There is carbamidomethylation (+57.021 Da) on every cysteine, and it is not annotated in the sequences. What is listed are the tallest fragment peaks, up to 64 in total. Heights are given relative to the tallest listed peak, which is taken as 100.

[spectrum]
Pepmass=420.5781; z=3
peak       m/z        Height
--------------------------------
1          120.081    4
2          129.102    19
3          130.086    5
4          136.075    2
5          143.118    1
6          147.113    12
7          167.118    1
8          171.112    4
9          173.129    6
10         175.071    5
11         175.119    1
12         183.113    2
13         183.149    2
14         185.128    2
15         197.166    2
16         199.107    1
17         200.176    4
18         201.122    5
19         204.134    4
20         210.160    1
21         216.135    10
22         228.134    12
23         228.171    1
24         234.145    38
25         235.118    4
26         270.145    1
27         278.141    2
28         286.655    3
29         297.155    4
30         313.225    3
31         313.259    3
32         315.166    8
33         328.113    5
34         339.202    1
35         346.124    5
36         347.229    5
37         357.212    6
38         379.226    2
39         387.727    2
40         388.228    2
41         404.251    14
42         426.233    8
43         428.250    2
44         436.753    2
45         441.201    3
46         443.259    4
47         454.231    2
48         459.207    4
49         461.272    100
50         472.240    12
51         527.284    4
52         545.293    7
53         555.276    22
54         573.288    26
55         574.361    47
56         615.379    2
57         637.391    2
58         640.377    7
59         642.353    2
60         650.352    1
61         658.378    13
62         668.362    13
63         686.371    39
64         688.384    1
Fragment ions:
- y1, 147.11
- y2, 234.15
- y3, 347.23
- y4, 404.25
- y5, 461.27
- y6, 574.36
- b2, 228.17
- b3, 357.21
- b4, 472.24
- b5, 573.29
- b6, 686.37
- y1-H2O, 129.10
- y1-NH3, 130.09
- y2-H2O, 216.14
- y5-H2O, 443.26
- b2-H2O, 210.16
- b3-H2O, 339.20
- b4-H2O, 454.23
- b5-H2O, 555.28
- b5-H2O²⁺, 278.14
- b6-H2O, 668.36
- a2, 200.18
- a5, 545.29
- a6, 658.38
- internal IG-CO, 143.12
- internal IG, 171.11
- internal LS-CO, 173.13
- internal LS-H2O, 183.11
- internal LS, 201.12
- internal IGG, 228.13
- internal GGLS, 315.17
- internal EDT-H2O, 328.11
- internal EDT, 346.12
- internal EDTL, 459.21
Possible peptides:
1. KVEDTLIGGLSK: very strong
Mods: none
Molecular formula: C55H98N14O19
Monoisotopic mass: 1258.7133 Da
Error: -0.6 ppm
Cleavages seen: 10 of 11
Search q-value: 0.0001
Protein: Inositol-1-monophosphatase (LOC113492218, A0A7E5VAT8)
Protein's organism: Trichoplusia ni

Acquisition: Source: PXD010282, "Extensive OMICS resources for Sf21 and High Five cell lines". Species listed for the study: Spodoptera frugiperda and Trichoplusia ni. Experimental condition: strain: High Five; material: cells; extract: tryptic peptides, high pH reversed-phase prefractionated; method: MaxQuant Andromeda peak list, HCD FTMS. Digestion was done with trypsin. Note that fragments of known charge are reported as if singly charged.